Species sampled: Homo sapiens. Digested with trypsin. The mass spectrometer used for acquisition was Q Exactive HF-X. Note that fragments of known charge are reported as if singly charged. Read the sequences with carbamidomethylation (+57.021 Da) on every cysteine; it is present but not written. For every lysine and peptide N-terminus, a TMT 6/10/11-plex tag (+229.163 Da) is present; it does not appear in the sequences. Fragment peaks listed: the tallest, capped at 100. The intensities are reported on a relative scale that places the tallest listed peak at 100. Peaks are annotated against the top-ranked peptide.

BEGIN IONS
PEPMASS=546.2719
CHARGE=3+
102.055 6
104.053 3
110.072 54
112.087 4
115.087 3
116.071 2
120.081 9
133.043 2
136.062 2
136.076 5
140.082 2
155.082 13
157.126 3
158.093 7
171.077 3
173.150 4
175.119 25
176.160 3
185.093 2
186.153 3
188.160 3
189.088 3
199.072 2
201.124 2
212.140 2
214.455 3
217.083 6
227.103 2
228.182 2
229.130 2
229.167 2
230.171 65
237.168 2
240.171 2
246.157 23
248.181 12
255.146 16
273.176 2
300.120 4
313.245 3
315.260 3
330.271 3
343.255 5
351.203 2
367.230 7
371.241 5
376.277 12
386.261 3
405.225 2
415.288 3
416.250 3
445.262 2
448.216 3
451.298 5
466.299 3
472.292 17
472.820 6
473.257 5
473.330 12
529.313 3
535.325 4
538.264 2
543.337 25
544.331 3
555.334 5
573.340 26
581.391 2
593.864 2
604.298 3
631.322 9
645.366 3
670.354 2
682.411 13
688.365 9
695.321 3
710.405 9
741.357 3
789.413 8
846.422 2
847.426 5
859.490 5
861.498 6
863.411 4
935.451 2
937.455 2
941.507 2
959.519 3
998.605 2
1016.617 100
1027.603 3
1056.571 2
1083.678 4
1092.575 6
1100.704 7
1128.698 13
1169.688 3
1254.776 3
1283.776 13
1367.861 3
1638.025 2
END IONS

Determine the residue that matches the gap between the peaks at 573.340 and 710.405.
A difference of 137.065 is observed; it matches histidine (H), residue mass 137.059.

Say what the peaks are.
imm E (102.055) | imm M (104.053) | imm H (110.072) | imm R-NH3 (112.087) | imm F (120.081) | y1-NH3 (158.093) | y1 (175.119) | whole tag (230.171) | a1 (315.260) | b1 (343.255) | y3-CH4SO (405.225) | b3-H2O (555.334) | b3 (573.340) | y5-CH4SO (631.322) | a4 (682.411) | y5 (695.321) | b4 (710.405) | y7-CH4SO (863.411)

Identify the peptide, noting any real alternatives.
LETHMTPEM(+15.99)FR, probability 85%; alternatively LETHM(+15.99)TPEMFR, probability 10%
Localization is not certain.